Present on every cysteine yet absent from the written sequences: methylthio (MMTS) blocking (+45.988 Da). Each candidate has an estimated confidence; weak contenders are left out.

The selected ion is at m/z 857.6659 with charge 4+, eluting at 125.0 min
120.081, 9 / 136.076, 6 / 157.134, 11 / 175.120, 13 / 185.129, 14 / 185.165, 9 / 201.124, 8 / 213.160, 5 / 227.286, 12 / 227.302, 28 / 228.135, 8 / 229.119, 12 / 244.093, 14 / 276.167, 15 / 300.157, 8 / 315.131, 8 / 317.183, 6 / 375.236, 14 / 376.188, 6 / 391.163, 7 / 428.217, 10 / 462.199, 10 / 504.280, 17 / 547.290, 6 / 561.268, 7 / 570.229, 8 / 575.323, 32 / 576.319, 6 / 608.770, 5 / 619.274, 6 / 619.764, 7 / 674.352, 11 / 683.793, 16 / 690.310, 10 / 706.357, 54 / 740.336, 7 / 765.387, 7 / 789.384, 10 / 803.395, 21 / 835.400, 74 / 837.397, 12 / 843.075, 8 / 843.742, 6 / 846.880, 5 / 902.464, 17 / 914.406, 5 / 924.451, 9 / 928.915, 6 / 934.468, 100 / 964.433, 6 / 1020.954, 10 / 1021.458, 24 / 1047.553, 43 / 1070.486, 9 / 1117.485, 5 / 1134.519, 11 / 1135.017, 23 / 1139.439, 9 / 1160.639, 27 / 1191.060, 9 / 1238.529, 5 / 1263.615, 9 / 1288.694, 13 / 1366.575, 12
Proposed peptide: no peptide assigned

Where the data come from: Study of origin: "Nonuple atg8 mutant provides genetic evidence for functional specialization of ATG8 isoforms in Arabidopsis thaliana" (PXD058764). Sample species: Arabidopsis thaliana. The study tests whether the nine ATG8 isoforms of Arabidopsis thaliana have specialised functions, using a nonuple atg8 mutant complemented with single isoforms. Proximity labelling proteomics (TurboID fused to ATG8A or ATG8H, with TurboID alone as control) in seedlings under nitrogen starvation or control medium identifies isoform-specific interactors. The peptides result from digestion with trypsin. Instrument: Orbitrap Exploris 480 (fragmentation by HCD).